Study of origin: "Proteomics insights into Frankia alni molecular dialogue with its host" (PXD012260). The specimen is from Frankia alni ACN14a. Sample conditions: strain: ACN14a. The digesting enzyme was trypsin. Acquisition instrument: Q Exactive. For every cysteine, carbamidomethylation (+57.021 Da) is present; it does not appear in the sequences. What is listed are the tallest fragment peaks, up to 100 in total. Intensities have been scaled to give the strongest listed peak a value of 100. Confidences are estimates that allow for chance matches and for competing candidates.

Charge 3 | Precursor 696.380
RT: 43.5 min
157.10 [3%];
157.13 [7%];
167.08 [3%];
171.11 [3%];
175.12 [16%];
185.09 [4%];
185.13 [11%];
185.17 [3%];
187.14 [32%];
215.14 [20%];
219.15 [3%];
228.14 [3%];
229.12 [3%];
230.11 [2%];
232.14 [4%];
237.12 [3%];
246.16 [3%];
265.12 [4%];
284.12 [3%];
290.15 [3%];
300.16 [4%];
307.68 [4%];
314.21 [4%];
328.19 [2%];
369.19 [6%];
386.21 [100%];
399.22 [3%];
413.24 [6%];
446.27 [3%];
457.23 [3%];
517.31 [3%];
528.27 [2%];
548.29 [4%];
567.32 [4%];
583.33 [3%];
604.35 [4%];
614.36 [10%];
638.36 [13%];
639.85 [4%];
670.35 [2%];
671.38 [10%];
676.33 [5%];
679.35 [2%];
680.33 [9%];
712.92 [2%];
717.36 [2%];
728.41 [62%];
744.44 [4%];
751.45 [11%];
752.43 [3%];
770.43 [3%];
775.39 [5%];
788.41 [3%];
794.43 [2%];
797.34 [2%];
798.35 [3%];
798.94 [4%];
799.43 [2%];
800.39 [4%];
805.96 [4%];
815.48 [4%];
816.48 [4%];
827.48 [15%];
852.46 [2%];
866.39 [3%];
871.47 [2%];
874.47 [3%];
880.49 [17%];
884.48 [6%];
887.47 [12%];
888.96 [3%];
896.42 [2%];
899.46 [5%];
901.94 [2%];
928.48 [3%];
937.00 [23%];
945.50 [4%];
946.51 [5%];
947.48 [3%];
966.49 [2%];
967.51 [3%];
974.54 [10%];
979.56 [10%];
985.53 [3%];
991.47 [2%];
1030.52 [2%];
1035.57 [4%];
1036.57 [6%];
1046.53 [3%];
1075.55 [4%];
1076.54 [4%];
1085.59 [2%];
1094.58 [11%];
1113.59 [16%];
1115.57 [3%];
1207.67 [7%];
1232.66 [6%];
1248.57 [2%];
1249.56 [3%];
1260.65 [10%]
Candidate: TLVADRVETQFVGGPATVAR
How sure: very strong
Modifications: none
Chemical formula: C91H151N27O29
Theoretical neutral mass: 2086.1171 Da
Intensity explained: 44%
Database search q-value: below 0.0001
Protein match: Luciferase-like domain-containing protein (FRAAL4930, Q0RG18)
Residues: 338-357
Species: Frankia alni
Neutral mass: 2086.118 Da
Interpreted peaks: 157.10 internal VG, 171.11 internal VA, 175.12 y1, 187.14 a2, 215.14 b2, 229.12 internal VE, 230.11 internal TQ, 246.16 y2, 307.68 y6++, 314.21 b3, 399.22 internal LVAD, 446.27 y4, 517.31 y5, 548.29 b10-H2O++, 614.36 y6, 638.36 b6-H2O, 671.38 y7, 728.41 y8, 794.43 y15++, 827.48 y9, 884.48 b8, 887.47 y17++, 928.48 y18-NH3++, 937.00 y18++, 974.54 y10, 985.53 b9, 1085.59 a10, 1113.59 b10, 1232.66 a11, 1260.65 b11